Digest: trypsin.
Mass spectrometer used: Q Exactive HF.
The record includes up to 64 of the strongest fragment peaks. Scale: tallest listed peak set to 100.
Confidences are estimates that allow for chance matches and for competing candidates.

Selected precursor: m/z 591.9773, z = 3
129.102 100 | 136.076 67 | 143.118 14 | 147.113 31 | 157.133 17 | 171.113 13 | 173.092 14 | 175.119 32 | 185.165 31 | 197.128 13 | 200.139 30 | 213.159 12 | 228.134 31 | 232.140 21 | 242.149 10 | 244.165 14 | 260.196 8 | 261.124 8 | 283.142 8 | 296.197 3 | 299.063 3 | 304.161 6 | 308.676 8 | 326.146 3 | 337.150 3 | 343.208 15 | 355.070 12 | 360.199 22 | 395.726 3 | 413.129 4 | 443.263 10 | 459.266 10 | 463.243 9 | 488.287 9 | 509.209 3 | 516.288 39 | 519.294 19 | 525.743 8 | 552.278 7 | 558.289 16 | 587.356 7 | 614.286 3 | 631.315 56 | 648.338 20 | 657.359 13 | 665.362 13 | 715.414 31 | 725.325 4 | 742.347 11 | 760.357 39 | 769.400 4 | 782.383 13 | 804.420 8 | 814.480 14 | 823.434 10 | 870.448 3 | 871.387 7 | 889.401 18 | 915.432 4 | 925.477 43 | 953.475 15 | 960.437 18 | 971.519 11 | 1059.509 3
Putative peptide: NIKYPVVAEEN(+0.98)GVQGR
Match confidence: almost certain, 99%
Modifications: deamidation on N11
Elemental formula: C77H124N22O26
Share of listed intensity explained: 52%
Precursor neutral mass: 1772.910 Da
Annotation:
136.08 → imm. Y
143.12 → VA-28 internal
171.11 → VA internal
175.12 → y1
197.13 → PV internal
200.14 → a2
228.13 → b2
232.14 → y2
261.12 → YP internal
296.20 → PVV internal
308.68 → b5(2+)
360.20 → y3
443.26 → b8(2+)
459.27 → y4
488.29 → KYPV internal
516.29 → y5
519.29 → b4
614.29 → y6-17
631.32 → y6
715.41 → b6
742.35 → y7-18
760.36 → y7
814.48 → b7
871.39 → y8-18
889.40 → y8
960.44 → y9
1059.51 → y10